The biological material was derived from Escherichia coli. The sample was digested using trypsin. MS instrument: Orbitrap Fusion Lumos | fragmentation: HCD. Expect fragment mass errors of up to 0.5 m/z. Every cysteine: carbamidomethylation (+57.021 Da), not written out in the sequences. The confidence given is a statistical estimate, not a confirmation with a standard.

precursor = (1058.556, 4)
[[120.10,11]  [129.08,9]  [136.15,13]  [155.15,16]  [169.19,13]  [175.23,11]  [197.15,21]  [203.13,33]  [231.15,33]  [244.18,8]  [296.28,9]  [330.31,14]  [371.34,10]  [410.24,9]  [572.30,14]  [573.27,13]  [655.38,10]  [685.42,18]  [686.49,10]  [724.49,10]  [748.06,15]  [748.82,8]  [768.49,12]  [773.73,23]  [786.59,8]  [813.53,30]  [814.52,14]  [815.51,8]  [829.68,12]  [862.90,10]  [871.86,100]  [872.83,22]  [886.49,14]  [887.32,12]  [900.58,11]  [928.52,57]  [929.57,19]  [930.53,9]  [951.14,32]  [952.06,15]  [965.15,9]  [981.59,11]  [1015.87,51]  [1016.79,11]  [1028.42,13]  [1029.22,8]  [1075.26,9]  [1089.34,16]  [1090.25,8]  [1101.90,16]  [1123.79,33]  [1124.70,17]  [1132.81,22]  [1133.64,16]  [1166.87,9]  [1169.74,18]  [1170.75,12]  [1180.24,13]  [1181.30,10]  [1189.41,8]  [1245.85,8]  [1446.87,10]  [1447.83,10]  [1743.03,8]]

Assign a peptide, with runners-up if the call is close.
VMVTSHLGRPTEGEYNEEFSLLPVVNYLKDKLSNPVR
Confidence: 99%

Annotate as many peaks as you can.
120.10 (F immonium) | 136.15 (Y immonium) | 175.23 (y1) | 203.13 (a2) | 231.15 (b2) | 330.31 (b3) | 371.34 (y3) | 572.30 (y5) | 655.38 (b6) | 685.42 (y6) | 686.49 (y6 iso1) | 748.06 (b14 2+) | 768.49 (b7) | 773.73 (y13 2+) | 813.53 (y7) | 814.52 (y7 iso1) | 829.68 (b15 2+) | 871.86 (y15 2+) | 886.49 (b16 2+) | 928.52 (y8) | 929.57 (y8 iso1) | 951.14 (b17 2+) | 981.59 (b9) | 1015.87 (b18 2+) | 1028.42 (y18 2+) | 1089.34 (b19 2+) | 1101.90 (y19 2+) | 1123.79 (b20-H2O 2+) | 1132.81 (b20 2+) | 1169.74 (y10) | 1170.75 (y10 iso1) | 1180.24 (b21-H2O 2+) | 1189.41 (b21 2+) | 1245.85 (b22 2+) | 1446.87 (y12) | 1447.83 (y12 iso1)

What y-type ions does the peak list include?
y1, y3, y5, y6, y7, y8, y10, y12, y13, y15, y18 and y19.

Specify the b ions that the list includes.
b2, b3, b6, b7, b9, b14, b15, b16, b17, b18, b19, b20, b21 and b22.

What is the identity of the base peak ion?
You are looking at y15 2+ at m/z 871.86, which corresponds to the last 15 residues (PVVNYLKDKLSNPVR), charge 2+.

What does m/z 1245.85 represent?
The identity of the m/z 1245.85 peak is b22 2+: the first 22 residues (VMVTSHLGRPTEGEYNEEFSLL), charge 2+.